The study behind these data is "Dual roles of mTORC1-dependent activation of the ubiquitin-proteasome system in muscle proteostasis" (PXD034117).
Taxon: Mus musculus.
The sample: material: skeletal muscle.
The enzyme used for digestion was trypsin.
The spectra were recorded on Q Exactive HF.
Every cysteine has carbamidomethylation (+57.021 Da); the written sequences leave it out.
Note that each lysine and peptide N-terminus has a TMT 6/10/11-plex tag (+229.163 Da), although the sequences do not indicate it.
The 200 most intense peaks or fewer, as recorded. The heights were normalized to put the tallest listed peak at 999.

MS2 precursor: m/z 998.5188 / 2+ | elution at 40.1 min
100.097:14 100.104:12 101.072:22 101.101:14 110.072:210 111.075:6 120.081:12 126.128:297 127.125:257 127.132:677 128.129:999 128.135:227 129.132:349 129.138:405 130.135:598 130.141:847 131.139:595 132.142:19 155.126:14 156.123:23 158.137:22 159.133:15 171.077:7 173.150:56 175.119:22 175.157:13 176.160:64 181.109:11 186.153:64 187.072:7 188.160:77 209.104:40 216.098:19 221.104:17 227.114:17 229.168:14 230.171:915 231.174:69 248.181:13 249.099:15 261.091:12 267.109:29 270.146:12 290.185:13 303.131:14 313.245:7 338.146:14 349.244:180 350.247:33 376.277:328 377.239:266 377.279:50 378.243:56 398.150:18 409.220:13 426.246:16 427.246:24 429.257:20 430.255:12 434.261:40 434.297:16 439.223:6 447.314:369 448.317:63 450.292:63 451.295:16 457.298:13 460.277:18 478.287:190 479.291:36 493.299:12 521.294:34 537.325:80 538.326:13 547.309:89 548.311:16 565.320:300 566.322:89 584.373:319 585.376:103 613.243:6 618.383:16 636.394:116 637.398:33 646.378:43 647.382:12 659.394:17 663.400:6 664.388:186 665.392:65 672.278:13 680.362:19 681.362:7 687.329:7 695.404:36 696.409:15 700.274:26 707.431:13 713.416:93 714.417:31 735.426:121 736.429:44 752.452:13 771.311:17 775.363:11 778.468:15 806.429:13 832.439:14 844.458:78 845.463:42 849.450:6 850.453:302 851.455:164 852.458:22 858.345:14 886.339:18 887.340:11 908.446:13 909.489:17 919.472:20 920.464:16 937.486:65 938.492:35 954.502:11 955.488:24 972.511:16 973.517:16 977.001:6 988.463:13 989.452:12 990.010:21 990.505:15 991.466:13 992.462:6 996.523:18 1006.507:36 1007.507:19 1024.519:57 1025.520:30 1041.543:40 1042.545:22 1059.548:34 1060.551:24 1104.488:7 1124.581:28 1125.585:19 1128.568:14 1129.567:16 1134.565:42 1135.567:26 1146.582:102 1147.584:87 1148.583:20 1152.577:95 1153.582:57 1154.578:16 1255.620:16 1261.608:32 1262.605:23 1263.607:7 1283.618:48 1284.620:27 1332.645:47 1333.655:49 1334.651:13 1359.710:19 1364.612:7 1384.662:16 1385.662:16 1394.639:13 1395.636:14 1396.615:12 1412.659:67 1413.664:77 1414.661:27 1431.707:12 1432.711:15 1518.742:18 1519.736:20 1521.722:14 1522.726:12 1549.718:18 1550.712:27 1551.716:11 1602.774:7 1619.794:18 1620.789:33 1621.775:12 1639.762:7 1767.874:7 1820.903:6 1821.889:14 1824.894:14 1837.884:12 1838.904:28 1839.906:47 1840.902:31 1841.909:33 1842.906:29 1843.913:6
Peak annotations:
ion	m/z
y1 +K	376.277
y2 +A	447.314
y3 +H	584.373
y4 +E	713.416
y5 +M	844.458
y6 +Q	972.511
y7 +S	1059.548
y8 +S	1146.582
y9 +D	1261.608
y10 +A	1332.645
y11 +V	1431.707
y12 +S	1518.742
y13 +T	1619.794
b1 +F	377.239
b2 +T	478.287
b3 +S	565.320
b4 +V	664.388
b5 +A	735.426
b6 +D	850.453
b7 +S	937.486
b8 +S	1024.519
b9 +Q	1152.577
b10 +M	1283.618
b11 +E	1412.659
b12 +H	1549.718
b12++	775.363
y4-H2O	695.404
y6-H2O	954.502
y6-NH3	955.488
y7-H2O	1041.543
y8-H2O	1128.568
b2-H2O	460.277
b3-H2O	547.309
b4-H2O	646.378
b6-H2O	832.439
b7-H2O	919.472
b8-H2O	1006.507
b9-H2O	1134.565
b11-H2O	1394.639
b11-NH3	1395.636
a1	349.244
a2	450.292
a3	537.325
a4	636.394
a5	707.431
a7	909.489
a8	996.523
a9	1124.581
a10	1255.620
a11	1384.662
a12	1521.722
p-NH3++	990.010
int HA-CO	181.109
int AD	187.072
int HA	209.104
int SQ	216.098
int EH-H2O	249.099
int ME	261.091
int EH	267.109
int SSQ	303.131
int EHA	338.146
int MEH	398.150
imm(Q)	101.072
imm(H)	110.072
imm(F)	120.081
intact tag	230.171
reporter ion	126.128
reporter ion	127.125
reporter ion	127.132
reporter ion	128.129
reporter ion	128.135
reporter ion	129.132
reporter ion	129.138
reporter ion	130.135
reporter ion	130.141
reporter ion	131.139
imm(H) isotope	111.075
reporter ion isotope	132.142
intact tag isotope	231.174
a1 isotope	350.247
y1 isotope	377.279
b1 isotope	378.243
y2 isotope	448.317
a2 isotope	451.295
b2 isotope	479.291
a3 isotope	538.326
b3-H2O isotope	548.311
b3 isotope	566.322
y3 isotope	585.376
a4 isotope	637.398
b4-H2O isotope	647.382
b4 isotope	665.392
y4-H2O isotope	696.409
y4 isotope	714.417
b5 isotope	736.429
y5 isotope	845.463
b6 isotope	851.455
b6 2nd isotope	852.458
b7 isotope	938.492
y6 isotope	973.517
p-NH3++ isotope	990.505
b8-H2O isotope	1007.507
b8 isotope	1025.520
y7-H2O isotope	1042.545
y7 isotope	1060.551
a9 isotope	1125.585
y8-H2O isotope	1129.567
b9-H2O isotope	1135.567
y8 isotope	1147.584
y8 2nd isotope	1148.583
b9 isotope	1153.582
b9 2nd isotope	1154.578
y9 isotope	1262.605
y9 2nd isotope	1263.607
b10 isotope	1284.620
y10 isotope	1333.655
y10 2nd isotope	1334.651
a11 isotope	1385.662
b11 isotope	1413.664
b11 2nd isotope	1414.661
y11 isotope	1432.711
y12 isotope	1519.736
a12 isotope	1522.726
b12 isotope	1550.712
b12 2nd isotope	1551.716
y13 isotope	1620.789
Rank 1: FTSVADSSQMEHAK
P(correct): 0.99
Theoretical neutral mass: 1995.0137 Da
Bond coverage: 13 of 13
Protein: Nebulin-related-anchoring protein (Nrap, Q80XB4)
Location: 724-737
Organism: Mus musculus
Order taken from the database: none